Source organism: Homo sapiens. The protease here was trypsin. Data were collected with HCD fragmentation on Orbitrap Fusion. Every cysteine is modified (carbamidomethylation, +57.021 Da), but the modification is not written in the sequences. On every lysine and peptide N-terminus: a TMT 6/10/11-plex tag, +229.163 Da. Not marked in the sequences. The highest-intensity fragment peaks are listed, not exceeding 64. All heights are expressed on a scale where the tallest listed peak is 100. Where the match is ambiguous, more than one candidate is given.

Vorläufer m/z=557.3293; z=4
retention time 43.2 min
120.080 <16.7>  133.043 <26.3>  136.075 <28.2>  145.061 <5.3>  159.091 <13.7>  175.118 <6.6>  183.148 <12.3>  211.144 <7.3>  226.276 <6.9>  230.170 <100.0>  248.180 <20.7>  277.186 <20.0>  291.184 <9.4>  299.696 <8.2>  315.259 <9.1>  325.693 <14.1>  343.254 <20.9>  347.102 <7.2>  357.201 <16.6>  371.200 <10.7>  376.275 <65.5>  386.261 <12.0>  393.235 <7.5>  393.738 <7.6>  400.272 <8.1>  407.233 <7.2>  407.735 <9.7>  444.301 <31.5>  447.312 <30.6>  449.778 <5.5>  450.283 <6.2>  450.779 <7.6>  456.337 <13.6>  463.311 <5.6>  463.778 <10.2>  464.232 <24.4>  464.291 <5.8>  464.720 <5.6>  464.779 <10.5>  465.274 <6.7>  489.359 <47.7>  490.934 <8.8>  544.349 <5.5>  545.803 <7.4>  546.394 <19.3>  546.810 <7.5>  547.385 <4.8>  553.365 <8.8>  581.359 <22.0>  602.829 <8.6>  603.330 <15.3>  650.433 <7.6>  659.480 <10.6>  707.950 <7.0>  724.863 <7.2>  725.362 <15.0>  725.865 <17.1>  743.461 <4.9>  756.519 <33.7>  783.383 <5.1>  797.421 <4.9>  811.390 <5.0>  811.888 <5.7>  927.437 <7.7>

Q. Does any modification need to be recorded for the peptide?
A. The answer is no.

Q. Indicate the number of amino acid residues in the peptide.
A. It has 13 residues.

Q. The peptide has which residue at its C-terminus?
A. K = lysine.

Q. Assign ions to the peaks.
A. y1 = 376.275; y2 = 447.312; y5 = 756.519; y7^2 = 650.433; y8^2 = 707.950; y9^2 = 743.461; b1 = 343.254; b2 = 444.301; b3 = 581.359; b3^2 = 291.184; b4^2 = 371.200; b6^2 = 464.232; b8^3 = 490.934; a1 = 315.259; a3 = 553.365; int CAD = 347.102; imm(C(cam)) = 133.043; imm(W) = 159.091; whole tag = 230.170

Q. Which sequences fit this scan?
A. LTHCADWKPLVAK
Probability: 99%
Competing matches: none

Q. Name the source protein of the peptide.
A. Tudor and KH domain-containing protein (TDRKH, Q9Y2W6), residues 442 to 454.

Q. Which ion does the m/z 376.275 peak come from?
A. m/z 376.275 represents y1, namely the last residue (K), charge 1+.

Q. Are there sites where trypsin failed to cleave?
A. No.